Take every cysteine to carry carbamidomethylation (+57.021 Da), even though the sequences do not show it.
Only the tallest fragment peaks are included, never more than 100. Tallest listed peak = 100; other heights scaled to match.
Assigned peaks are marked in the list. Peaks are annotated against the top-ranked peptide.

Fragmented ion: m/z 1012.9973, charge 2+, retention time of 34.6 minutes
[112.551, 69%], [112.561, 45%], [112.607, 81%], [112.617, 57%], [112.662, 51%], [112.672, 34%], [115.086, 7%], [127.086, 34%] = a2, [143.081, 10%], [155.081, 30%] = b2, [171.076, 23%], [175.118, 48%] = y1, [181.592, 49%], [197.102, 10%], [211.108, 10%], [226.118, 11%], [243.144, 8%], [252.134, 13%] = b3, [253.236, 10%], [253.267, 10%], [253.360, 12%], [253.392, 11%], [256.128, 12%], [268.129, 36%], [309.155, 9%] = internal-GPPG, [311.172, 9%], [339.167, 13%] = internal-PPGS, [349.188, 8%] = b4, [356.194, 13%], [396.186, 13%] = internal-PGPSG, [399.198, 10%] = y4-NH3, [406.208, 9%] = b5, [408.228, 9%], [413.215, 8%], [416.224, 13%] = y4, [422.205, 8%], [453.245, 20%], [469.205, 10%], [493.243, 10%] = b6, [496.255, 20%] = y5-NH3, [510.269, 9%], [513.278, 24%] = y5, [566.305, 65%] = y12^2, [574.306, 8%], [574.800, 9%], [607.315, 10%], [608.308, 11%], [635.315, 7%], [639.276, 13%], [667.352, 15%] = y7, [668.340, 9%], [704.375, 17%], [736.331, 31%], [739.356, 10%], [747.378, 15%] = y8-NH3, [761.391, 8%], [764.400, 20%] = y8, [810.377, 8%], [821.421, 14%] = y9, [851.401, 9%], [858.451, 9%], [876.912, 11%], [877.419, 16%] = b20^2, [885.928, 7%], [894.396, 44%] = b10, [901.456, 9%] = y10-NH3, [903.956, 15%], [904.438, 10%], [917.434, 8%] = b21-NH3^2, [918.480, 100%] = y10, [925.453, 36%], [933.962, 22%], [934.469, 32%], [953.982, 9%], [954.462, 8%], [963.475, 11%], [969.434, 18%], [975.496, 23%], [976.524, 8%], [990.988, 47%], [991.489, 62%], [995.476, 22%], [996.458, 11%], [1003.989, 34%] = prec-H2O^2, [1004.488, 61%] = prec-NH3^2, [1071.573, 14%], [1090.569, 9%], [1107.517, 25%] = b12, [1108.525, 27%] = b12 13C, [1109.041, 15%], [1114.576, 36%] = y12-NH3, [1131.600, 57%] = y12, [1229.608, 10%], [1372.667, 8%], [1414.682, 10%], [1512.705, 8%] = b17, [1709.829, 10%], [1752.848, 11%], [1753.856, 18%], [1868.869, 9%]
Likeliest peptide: PGPPGSQGESGRPGPPGPSGPR, 0.99
Mods: none
Precursor mass error: -1.2 ppm
Share of listed intensity explained: 39%
Bond coverage: 14 of 21
Taxon: Homo sapiens
Precursor neutral mass: 2023.980 Da
Residues whose order the peaks leave open: P1-G2, Q7-S10, G11-R12, P16-G17, S19-G20

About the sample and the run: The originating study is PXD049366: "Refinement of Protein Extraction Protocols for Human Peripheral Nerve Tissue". Sample species: Homo sapiens. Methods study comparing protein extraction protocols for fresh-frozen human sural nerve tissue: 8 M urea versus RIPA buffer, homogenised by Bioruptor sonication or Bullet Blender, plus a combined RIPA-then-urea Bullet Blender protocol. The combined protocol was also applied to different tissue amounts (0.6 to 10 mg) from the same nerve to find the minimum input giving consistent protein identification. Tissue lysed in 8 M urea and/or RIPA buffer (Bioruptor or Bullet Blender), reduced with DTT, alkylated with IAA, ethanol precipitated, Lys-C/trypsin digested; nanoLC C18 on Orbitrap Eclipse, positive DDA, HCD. Sample conditions: material: sural nerve tissue, fresh frozen; extract: 8 M urea, Bioruptor sonication. The proteins were cleaved with trypsin. Tandem mass spectra were obtained on Orbitrap Eclipse by means of HCD fragmentation.